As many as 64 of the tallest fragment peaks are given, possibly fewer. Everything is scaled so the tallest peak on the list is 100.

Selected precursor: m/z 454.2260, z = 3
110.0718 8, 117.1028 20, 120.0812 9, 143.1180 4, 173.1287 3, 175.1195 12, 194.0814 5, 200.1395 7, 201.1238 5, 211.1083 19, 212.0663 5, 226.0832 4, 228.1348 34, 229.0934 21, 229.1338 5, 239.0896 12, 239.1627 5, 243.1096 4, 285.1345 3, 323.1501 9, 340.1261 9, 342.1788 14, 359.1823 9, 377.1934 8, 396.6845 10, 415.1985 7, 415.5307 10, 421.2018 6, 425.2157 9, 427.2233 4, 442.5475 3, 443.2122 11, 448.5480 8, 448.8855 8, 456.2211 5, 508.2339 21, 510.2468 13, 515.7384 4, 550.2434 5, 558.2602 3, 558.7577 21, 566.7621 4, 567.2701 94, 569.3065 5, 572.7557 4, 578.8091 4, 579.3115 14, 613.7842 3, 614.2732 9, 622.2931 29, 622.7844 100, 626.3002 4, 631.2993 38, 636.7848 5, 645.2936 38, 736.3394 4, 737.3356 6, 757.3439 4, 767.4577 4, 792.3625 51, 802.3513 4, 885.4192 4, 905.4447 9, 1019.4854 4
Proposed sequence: VQNNIFHM(ox)WR, strong, 95%
PTMs: oxidation on M8
Formula: C61H89N19O15S
Calculated mass: 1359.6506 Da
Explained intensity: 70%
Organism: Homo sapiens
Stretches of unproven order: M8-W9
Ion assignments: 622.78 [y9-NH3^2], 567.27 [y8^2], 792.36 [y5], 645.29 [y4], 631.30 [y9^2], 228.13 [b2], 558.76 [y8-NH3^2], 508.23 [y3], 229.09 [internal NN], 211.11 [b2-NH3], 342.18 [b3], 510.25 [y7^2], 175.12 [y1], 396.68 [y5^2], 120.08 [imm(F)], 905.44 [y6], 323.15 [y4^2], 448.89 [precursor-NH3^3 M+1], 448.55 [precursor-NH3^3], 110.07 [imm(H)], 200.14 [a2], 421.20 [y9^3], 456.22 [b4], 569.31 [b5], 1019.49 [y7], 427.22 [b7^2], 243.11 [internal QN], 285.13 [internal FH]

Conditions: The sample material stems from Homo sapiens. Proteins were proteolysed with trypsin. The data were collected using HCD fragmentation.